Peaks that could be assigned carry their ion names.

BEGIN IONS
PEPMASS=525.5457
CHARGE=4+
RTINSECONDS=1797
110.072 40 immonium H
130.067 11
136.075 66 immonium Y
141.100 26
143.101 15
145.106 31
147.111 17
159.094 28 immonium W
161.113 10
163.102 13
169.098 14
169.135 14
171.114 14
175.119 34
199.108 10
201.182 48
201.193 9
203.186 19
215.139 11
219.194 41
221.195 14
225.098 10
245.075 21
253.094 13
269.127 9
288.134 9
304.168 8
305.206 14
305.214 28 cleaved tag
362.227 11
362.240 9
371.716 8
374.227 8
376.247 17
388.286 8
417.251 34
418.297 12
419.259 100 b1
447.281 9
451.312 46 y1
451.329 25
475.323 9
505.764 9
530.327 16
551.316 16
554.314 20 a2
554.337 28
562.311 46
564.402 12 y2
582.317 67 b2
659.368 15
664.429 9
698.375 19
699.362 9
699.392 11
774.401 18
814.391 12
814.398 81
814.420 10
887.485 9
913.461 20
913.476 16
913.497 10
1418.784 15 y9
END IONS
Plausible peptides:
1. [iTRAQ8plex]-NYVPTWAFDHIK[iTRAQ8plex] (fairly high, 90%)
Modifications: an iTRAQ 8-plex tag on the N-terminus and an iTRAQ 8-plex tag on K12
Monoisotopic mass: 2098.1461 Da
Precursor mass error: +3.6 ppm
Cleavages seen: 5 of 11
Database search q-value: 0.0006
Order not shown by the fragments: P4-H10
Further peaks fit a co-eluting peptide: [iTRAQ8plex]-AADHDVPVTLDEIIER, charge 4, m/z 525.04; its peaks: y1 175.12, y4 530.33, b3 562.31, y5 659.37, y6 774.40, b5 814.40, y7 887.49, b6 913.46

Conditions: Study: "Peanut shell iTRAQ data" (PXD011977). Organism(s): Arachis hypogaea. Sample conditions: run type: fraction series; material: shell; extract: high-pH reversed-phase peptide fraction; itraq channels: mixed treatment conditions. The proteins were cleaved with trypsin. The mass spectrometer was TripleTOF 5600.